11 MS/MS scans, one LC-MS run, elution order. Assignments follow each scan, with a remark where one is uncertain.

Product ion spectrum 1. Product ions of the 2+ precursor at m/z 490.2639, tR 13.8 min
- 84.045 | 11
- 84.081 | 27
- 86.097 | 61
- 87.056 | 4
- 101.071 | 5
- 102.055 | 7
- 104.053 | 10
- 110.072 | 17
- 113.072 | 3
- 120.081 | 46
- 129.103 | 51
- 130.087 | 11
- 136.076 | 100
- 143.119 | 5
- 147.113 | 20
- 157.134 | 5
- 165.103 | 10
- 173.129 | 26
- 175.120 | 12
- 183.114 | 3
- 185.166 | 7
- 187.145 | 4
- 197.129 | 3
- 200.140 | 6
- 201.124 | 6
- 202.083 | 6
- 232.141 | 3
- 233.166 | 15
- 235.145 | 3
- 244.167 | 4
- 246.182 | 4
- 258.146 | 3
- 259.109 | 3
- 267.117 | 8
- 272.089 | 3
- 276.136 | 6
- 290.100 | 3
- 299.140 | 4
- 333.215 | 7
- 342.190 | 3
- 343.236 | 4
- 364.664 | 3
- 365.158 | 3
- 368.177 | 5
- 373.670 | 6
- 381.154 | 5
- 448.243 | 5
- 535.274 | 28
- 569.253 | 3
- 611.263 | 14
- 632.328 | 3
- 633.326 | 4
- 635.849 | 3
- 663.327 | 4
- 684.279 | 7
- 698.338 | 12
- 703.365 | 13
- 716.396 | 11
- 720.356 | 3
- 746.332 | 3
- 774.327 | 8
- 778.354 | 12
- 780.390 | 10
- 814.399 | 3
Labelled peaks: no assignments
Proposed peptide: unassigned
Several fragments fit a peptide of similar m/z: MVHGGEYYSDSVK (3+), giving 147.113 is y1, 246.182 is y2, 333.215 is y3, 368.177 is b3, 448.243 is y4, 535.274 is y5, 611.263 is b6, 698.338 is y6, 774.327 is b7

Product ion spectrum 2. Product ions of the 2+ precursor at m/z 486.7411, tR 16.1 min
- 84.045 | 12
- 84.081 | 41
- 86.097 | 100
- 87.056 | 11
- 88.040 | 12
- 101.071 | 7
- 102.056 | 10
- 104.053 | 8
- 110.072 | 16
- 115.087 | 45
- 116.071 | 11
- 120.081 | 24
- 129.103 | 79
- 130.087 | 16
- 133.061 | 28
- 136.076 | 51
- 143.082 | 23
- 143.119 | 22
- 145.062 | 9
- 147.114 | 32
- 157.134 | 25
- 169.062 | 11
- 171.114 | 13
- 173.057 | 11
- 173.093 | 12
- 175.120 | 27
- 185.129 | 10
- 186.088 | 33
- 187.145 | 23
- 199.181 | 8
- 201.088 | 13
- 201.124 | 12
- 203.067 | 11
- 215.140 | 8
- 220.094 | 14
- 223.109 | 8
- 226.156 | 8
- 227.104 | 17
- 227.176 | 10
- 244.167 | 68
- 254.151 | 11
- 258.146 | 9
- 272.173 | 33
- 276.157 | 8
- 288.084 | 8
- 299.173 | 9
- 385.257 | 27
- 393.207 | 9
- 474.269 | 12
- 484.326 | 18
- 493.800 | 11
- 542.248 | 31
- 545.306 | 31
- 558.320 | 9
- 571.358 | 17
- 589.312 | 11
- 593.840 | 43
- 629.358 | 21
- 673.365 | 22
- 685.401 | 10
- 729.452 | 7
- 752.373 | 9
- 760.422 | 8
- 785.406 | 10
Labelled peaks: 86.097 is immonium L/I, 272.173 is y2, 175.120 is y1, 385.257 is y3, 484.326 is y4, 571.358 is y5, 88.040 is a1, 173.057 is b2, 87.056 is immonium N, 685.401 is y6, 145.062 is a2, 288.084 is b3
Proposed peptide: DGDNSVLPR
Conf.: almost certain
Calculated mass: 971.4672 Da | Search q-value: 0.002

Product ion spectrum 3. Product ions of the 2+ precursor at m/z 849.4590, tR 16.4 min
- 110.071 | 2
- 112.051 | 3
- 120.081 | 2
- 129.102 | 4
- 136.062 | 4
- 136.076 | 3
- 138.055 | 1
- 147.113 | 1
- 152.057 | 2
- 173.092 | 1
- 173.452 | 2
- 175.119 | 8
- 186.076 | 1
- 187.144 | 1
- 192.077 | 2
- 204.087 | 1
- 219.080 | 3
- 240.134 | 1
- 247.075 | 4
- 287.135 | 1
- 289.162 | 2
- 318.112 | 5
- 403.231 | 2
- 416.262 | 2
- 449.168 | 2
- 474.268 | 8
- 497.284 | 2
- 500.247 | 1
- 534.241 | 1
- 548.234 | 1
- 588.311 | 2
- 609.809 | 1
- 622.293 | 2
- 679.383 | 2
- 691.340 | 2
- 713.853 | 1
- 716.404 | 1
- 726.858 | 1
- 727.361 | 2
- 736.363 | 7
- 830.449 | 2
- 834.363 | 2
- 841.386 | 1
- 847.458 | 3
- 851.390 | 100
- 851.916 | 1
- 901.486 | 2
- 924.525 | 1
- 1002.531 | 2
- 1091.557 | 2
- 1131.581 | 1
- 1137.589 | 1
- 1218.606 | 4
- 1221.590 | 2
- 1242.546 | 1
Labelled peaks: no assignments
Proposed peptide: unknown

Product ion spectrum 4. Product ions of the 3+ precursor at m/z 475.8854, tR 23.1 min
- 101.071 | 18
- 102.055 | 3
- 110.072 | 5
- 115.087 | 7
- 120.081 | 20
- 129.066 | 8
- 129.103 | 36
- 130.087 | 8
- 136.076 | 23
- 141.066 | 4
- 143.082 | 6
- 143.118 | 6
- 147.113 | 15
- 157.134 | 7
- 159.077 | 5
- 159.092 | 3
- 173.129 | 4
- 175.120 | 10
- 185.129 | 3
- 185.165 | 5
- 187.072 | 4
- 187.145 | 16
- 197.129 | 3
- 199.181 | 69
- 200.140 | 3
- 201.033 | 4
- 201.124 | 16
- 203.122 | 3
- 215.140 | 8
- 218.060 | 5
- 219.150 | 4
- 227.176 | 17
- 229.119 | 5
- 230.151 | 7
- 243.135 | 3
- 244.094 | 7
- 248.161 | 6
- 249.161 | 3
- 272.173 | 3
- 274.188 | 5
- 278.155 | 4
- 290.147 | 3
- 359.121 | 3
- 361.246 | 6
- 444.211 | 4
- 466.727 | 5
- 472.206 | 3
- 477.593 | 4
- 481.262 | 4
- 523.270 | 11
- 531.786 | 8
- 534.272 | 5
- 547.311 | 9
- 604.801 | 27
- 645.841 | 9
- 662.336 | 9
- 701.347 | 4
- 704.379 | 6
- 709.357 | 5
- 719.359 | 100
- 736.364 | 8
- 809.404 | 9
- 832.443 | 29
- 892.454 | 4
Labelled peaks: 604.801 is y9²⁺, 136.076 is immonium Y, 523.270 is y8²⁺, 175.120 is y1, 218.060 is b2, 466.727 is y7²⁺, 102.055 is immonium E, 290.147 is y2
Proposed peptide: GC[Carbamidomethyl]YLELDREDR
Conf.: more likely than not

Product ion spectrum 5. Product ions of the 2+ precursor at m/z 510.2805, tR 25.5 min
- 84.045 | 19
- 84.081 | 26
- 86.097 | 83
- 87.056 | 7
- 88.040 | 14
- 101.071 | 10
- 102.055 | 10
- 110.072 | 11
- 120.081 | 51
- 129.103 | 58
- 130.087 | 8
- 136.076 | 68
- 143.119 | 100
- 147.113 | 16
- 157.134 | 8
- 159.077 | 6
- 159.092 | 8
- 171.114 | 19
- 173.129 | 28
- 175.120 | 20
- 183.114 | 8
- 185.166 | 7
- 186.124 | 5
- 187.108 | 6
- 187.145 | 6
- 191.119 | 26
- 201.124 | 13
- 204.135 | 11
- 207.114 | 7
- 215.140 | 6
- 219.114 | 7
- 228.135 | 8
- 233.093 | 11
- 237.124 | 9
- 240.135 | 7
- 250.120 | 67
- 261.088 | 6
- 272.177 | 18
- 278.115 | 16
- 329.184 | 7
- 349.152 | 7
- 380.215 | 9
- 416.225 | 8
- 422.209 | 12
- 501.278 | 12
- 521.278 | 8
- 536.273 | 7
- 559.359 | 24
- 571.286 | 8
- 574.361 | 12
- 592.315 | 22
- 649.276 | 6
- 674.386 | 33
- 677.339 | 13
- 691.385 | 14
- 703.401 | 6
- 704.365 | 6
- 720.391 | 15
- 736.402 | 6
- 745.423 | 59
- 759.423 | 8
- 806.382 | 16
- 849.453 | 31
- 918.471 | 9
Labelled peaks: no assignments
Proposed peptide: no confident match

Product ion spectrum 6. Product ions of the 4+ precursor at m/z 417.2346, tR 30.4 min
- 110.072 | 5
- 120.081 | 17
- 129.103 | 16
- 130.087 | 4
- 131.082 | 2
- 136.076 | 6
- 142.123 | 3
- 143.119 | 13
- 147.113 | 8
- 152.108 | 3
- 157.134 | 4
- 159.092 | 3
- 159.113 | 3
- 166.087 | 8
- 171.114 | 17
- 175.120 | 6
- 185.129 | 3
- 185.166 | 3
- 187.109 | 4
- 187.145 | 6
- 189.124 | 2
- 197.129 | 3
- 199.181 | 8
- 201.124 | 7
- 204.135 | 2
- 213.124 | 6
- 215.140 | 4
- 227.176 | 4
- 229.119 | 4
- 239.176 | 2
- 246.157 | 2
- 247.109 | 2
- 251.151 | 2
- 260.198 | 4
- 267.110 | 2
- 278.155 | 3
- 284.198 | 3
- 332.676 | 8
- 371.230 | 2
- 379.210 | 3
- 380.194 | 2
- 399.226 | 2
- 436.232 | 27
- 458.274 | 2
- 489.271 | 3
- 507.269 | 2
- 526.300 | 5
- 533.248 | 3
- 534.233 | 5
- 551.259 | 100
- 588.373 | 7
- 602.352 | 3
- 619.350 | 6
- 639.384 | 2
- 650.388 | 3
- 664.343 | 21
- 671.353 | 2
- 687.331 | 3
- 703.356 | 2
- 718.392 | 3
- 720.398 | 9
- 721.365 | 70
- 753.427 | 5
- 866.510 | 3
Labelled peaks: 129.103 is y1-H2O, 147.113 is y1, 187.145 is a2, 526.300 is y4, 753.427 is y6, 110.072 is immonium H, 130.087 is y1-NH3, 215.140 is b2, 260.198 is y2, 197.129 is b2-H2O, 489.271 is y8-NH3²⁺, 866.510 is y7, 639.384 is y5, 371.230 is y3-H2O
Proposed peptide: LTDKDVQINIHEIK
Conf.: highly likely
Calculated mass: 1664.9097 Da | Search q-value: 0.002

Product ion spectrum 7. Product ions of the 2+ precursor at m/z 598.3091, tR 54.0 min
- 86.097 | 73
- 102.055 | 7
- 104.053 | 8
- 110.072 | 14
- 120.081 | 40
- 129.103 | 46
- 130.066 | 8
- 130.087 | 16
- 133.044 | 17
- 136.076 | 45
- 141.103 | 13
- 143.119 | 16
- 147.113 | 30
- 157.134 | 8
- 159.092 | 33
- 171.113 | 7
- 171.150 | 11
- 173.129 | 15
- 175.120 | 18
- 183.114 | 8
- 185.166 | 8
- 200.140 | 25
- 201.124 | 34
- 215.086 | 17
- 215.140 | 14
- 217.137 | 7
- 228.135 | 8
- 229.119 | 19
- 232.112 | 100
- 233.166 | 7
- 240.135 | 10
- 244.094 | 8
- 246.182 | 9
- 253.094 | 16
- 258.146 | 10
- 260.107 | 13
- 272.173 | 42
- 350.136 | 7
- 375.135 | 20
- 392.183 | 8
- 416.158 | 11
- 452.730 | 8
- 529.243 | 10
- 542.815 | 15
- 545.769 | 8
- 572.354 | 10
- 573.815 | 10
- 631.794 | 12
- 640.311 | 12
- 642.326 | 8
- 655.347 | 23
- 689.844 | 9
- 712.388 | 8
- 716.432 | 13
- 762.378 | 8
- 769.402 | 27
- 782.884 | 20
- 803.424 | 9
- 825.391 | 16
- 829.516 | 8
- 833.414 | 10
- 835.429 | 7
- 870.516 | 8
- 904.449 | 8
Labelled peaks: 86.097 is immonium L/I, 136.076 is immonium Y, 272.173 is y2, 120.081 is immonium F, 175.120 is y1, 143.119 is a2, 825.391 is y6, 258.146 is b3, 240.135 is b3-H2O, 171.113 is b2
Proposed peptide: GLSIFQYDPR
Conf.: about even

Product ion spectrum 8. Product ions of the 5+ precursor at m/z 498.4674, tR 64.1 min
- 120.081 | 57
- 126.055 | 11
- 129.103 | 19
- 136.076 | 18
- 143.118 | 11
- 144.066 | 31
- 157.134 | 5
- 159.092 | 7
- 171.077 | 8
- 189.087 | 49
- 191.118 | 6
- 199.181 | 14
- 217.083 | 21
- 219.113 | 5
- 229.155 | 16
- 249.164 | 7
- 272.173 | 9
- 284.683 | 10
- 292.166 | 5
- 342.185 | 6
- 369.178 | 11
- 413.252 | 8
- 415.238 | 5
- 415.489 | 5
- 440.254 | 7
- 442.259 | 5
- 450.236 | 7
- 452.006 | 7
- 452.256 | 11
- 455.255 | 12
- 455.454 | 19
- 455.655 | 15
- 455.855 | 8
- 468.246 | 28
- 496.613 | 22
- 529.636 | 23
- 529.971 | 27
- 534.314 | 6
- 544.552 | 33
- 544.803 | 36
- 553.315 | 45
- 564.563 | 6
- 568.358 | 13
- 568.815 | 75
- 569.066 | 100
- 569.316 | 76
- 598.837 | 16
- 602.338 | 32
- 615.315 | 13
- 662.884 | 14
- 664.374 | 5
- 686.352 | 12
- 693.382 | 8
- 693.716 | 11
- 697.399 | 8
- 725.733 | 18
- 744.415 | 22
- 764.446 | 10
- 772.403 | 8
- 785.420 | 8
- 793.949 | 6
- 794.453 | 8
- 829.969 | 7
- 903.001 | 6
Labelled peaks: 120.081 is immonium F, 189.087 is a2, 217.083 is b2, 455.454 is y20⁵⁺ 13C, 725.733 is y19³⁺, 136.076 is immonium Y, 455.655 is y20⁵⁺ 13C2, 568.358 is y5, 455.255 is y20⁵⁺, 693.716 is y18³⁺ 13C, 284.683 is y5²⁺, 272.173 is y2, 455.855 is y20⁵⁺ 13C3, 693.382 is y18³⁺, 794.453 is y7-NH3, 249.164 is y4²⁺, 664.374 is y17³⁺
Proposed peptide: DTPPSSIFAVYKELEKDAPKPR
Conf.: about even

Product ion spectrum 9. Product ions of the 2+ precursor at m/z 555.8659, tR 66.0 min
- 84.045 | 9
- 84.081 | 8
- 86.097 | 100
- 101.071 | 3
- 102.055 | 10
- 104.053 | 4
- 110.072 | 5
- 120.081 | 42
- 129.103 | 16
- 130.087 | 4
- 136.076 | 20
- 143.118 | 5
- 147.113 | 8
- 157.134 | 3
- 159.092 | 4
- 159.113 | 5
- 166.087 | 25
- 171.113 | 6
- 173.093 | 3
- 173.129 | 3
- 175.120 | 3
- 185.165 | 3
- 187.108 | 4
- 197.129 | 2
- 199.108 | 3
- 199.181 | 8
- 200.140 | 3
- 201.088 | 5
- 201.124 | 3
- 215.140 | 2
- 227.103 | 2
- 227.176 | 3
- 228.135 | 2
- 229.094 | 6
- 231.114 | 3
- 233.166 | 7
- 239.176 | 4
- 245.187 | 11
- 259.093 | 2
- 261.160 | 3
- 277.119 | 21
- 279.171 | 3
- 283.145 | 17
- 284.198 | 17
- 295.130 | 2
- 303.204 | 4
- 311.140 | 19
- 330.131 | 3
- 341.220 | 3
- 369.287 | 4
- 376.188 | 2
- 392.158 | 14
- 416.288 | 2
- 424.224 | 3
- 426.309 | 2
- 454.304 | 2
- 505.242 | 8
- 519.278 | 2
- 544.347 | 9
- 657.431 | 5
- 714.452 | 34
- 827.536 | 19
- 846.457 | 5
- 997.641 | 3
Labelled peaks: 86.097 is immonium L/I, 827.536 is y8, 284.198 is b3, 129.103 is y1-H2O, 84.081 is immonium K-NH3, 147.113 is y1, 171.113 is b2, 143.118 is a2, 130.087 is y1-NH3, 997.641 is y10, 341.220 is b4, 201.124 is y2-NH3, 200.140 is y2-H2O, 454.304 is int. ILNL, 228.135 is int. GLG
Proposed peptide: IGLGVILNLAK
Conf.: about even
Lower-ranked matches: K[Acetyl]IGIVILAGGK, less likely

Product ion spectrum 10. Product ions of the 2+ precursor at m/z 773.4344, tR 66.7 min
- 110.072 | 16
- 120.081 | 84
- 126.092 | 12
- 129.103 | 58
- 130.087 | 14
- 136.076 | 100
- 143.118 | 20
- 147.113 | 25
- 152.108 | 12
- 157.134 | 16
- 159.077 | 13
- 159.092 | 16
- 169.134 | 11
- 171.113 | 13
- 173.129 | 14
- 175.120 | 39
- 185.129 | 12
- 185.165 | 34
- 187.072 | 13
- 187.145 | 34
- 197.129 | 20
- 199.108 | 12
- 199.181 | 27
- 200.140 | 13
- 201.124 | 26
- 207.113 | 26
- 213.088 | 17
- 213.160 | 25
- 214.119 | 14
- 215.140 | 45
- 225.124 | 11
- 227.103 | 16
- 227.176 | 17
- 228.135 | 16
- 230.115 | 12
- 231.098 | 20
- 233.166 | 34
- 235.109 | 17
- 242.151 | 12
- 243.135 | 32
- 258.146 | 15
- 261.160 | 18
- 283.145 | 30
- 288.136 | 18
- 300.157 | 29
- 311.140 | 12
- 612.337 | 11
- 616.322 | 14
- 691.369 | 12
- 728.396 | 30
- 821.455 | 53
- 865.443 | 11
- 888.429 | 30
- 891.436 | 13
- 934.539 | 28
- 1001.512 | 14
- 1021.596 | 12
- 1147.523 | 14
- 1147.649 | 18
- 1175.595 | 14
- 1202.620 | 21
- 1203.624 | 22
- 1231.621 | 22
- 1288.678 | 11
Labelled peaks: 136.076 is immonium Y, 821.455 is y7, 175.120 is y1, 300.157 is b3, 934.539 is y8, 1147.649 is y10, 159.077 is a2, 187.072 is b2, 612.337 is b6
Proposed peptide: DAIVNVIPYATITR
Conf.: more likely than not

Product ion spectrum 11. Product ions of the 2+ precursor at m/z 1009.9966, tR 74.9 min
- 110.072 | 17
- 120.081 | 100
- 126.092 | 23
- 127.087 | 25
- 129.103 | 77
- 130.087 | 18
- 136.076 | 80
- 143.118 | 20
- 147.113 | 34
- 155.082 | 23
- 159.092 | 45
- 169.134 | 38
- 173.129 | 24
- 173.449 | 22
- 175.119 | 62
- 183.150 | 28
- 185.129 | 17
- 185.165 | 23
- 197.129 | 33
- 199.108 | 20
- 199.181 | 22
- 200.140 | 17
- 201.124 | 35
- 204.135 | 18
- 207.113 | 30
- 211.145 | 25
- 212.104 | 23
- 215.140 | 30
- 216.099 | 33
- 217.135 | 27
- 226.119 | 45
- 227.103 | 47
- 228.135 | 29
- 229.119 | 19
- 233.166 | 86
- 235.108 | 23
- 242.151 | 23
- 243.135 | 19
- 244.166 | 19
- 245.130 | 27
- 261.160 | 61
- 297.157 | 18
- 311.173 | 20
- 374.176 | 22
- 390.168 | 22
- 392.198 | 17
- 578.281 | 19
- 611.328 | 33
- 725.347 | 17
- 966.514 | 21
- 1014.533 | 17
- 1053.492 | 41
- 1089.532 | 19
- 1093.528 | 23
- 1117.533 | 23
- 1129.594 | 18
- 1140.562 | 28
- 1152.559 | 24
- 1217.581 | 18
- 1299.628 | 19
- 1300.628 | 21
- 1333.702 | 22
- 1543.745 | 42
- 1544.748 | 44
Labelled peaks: no assignments
Proposed peptide: unidentified

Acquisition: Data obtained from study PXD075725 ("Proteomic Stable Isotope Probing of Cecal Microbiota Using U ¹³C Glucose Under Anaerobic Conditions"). Conditions of this sample: organism: mouse cecal microbiota; treatment: 100% U-13C glucose labelling; medium: deoxygenated M9 medium with 0.3 g/L sodium thioglycolate; setting: anaerobic incubation. Protease: trypsin. Fragment spectra were generated by HCD and measured on Orbitrap Fusion Lumos.